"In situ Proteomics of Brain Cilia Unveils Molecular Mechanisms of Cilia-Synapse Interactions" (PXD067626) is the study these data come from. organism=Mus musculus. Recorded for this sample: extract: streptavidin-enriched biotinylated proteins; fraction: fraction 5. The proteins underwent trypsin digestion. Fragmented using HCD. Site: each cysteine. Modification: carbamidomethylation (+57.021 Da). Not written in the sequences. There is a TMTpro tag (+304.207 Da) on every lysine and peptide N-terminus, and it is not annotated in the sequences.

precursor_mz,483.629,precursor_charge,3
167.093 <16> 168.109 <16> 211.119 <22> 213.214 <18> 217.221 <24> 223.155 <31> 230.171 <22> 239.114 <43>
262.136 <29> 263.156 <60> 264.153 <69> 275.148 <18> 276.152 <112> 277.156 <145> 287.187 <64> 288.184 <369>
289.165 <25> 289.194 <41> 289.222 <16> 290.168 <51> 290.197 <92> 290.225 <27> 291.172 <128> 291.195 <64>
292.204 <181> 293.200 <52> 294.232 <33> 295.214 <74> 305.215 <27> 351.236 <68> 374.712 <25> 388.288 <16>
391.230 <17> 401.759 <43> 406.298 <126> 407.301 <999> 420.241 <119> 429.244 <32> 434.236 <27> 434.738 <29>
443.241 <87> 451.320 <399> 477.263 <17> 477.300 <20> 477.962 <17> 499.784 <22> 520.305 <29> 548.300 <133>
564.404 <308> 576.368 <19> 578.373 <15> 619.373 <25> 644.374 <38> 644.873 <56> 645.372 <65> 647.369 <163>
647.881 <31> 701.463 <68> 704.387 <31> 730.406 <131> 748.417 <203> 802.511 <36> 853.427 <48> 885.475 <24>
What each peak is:
451.32  y1 +K
564.40  y2 +L
701.46  y3 +H
351.24  y3 2+
619.37  b3 +NVT
748.42  b4 +E
885.48  b5 +H
443.24  b5 2+
499.78  b6 2+ +L
730.41  b4-H2O
434.24  b5-H2O 2+
305.22  cleaved tag
434.74  b5-H2O 2+ M+1
Proposed peptides:
1) NVTEHLK, 0.80
2) other, 0.20